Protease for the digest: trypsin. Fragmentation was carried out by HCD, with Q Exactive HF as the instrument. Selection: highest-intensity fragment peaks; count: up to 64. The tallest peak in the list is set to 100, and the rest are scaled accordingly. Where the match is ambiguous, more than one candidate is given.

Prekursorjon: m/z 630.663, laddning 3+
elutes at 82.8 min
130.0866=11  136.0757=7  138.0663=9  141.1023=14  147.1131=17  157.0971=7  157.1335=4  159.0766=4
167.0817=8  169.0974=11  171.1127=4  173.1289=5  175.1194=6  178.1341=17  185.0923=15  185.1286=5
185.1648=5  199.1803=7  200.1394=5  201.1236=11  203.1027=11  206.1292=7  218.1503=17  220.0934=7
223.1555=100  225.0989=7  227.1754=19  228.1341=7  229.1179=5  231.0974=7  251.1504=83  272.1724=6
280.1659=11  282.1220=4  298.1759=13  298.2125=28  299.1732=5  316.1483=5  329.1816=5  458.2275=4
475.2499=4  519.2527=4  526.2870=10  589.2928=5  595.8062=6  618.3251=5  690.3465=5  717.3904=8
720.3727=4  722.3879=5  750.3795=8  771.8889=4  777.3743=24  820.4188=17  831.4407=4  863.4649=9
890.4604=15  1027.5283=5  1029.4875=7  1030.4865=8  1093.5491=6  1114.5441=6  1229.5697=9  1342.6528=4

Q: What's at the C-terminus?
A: K, lysine.

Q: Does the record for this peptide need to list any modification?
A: No modification to report.

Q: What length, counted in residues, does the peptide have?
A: Length: 17 residues.

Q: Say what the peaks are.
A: y1 +K at 147.1131 | y2 +A at 218.1503 | y4 +QE at 475.2499 | y5 +N at 589.2928 | y6 +T at 690.3465 | y7 +S at 777.3743 | y8 +I at 890.4604 | y9 +H at 1027.5283 | y10 +S at 1114.5441 | y11 +D at 1229.5697 | y12 +L at 1342.6528 | y14 2+ +SL at 771.8889 | y15 2+ +P at 820.4188 | b2 +HL at 251.1504 | b8 at 863.4649 | y1-NH3 at 130.0866 | y2-H2O at 200.1394 | y2-NH3 at 201.1236 | y3-H2O at 329.1816 | y4-NH3 at 458.2275 | a2 at 223.1555 | internal PS-CO at 157.0971 | internal PS-H2O at 167.0817 | internal PS at 185.0923 | internal LL-CO at 199.1803 | internal SH at 225.0989 | internal LL at 227.1754 | internal LD at 229.1179 | internal LPS-H2O at 280.1659 | internal LPS at 298.1759 | internal LDS at 316.1483 | internal PSLLD at 526.2870

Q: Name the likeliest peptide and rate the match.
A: HLPSLLDSHISTNQEAK
Match confidence: firm, 99%

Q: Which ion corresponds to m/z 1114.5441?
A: Identity of m/z 1114.5441: y10 - the last 10 residues (SHISTNQEAK), charge 1+.

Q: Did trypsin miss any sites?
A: No missed sites.

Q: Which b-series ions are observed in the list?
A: b2 and b8.

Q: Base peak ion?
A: The peak at m/z 223.1555 comes from a2, that is, the first 2 residues (HL), charge 1+, minus CO.